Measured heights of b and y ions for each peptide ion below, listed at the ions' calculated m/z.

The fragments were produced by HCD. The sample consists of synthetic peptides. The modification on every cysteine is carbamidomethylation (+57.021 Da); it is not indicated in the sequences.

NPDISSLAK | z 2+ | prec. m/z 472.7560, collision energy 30
147.113(54) = y1;
212.103(17) = b2;
218.150(39) = y2;
331.234(12) = y3;
415.735(83) = y8^2;
418.266(28) = y4;
505.298(64) = y5;
618.382(31) = y6;
733.409(45) = y7;
830.462(100) = y8

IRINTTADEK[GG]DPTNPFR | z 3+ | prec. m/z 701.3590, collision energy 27
175.119(7) = y1;
270.192(3) = b2;
366.195(16) = y6^2;
419.240(21) = y3;
497.319(3) = b4;
533.283(9) = y4;
544.778(5) = y8^2;
598.367(6) = b5;
609.299(5) = y9^2;
628.833(9) = b10^2;
634.331(7) = y5;
666.813(2) = y10^2;
686.347(21) = b11^2;
699.415(6) = b6;
731.383(100) = y6;
770.452(17) = b7;
785.397(5) = b13^2;
803.379(2) = y13^2;
842.418(6) = b14^2;
846.410(45) = y7;
885.479(28) = b8;
1014.521(23) = b9;
1088.548(5) = y8;
1217.591(3) = y9;
1371.686(13) = b11

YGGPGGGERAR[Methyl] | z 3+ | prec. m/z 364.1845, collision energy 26
189.135(2) = y1;
221.092(5) = b2;
278.114(1) = b3;
358.694(7) = y7^2;
407.220(14) = y8^2;
435.731(29) = y9^2;
464.241(100) = y10^2